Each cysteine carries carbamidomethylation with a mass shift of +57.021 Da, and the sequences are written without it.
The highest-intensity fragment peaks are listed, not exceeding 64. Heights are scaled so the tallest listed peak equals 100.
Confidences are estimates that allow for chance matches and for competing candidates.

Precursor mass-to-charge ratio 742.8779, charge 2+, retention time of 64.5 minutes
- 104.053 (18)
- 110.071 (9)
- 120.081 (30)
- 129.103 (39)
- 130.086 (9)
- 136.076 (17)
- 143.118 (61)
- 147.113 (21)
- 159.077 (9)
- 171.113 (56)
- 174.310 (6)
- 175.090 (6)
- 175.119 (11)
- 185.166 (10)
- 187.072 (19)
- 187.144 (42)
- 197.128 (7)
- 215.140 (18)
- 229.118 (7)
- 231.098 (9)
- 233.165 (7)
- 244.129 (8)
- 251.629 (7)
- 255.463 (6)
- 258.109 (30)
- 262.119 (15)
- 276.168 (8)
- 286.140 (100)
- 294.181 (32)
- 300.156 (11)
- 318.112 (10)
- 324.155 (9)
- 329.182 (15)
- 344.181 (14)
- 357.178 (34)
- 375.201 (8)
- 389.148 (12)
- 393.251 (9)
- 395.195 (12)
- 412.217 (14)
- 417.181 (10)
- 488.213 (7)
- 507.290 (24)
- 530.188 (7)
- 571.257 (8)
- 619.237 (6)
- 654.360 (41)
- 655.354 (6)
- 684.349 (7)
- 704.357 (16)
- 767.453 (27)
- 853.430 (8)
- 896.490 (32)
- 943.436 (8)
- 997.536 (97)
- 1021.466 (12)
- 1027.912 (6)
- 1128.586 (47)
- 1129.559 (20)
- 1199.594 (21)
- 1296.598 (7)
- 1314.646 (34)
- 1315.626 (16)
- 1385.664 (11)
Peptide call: VADAMTEIFNVFK [confident, 99%]
PTMs: none
Molecular formula: C68H105N15O20S
Calculated monoisotopic mass: 1483.7381 Da
Precursor mass error: +2.1 ppm
Explained intensity: 72%
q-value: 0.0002
From protein: Methionine--tRNA ligase (metG, B0MFJ8)
Residues: 408-420
Species: Anaerostipes caccae
Precursor neutral mass: 1483.741 Da
Order not fixed by the main ion series: none
Ion assignments: 147.113 = y1, 294.181 = y2, 393.251 = y3, 507.290 = y4, 654.360 = y5, 767.453 = y6, 896.490 = y7, 997.536 = y8, 1128.586 = y9, 1314.646 = y11, 1385.664 = y12, 171.113 = b2, 286.140 = b3, 357.178 = b4, 488.213 = b5, 129.103 = y1-18, 130.086 = y1-17, 276.168 = y2-18, 684.349 = y12-18^2+, 571.257 = b6-18, 143.118 = a2, 329.182 = a4, 159.077 = internal AD-28, 187.072 = internal AD, 231.098 = internal TE, 258.109 = internal ADA, 262.119 = internal FN, 318.112 = internal DAM, 344.181 = internal TEI, 375.201 = internal IFN, 389.148 = internal ADAM, 104.053 = Imm-M, 120.081 = Imm-F

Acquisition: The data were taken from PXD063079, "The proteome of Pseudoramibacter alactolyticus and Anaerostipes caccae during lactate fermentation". Species in the dataset: Anaerostipes caccae and Pseudoramibacter alactolyticus. Recorded for this sample: material: cells; time: mid-exponential phase. Proteins were cut into peptides with trypsin. For these measurements the instrument was Q Exactive and fragmentation was done by HCD.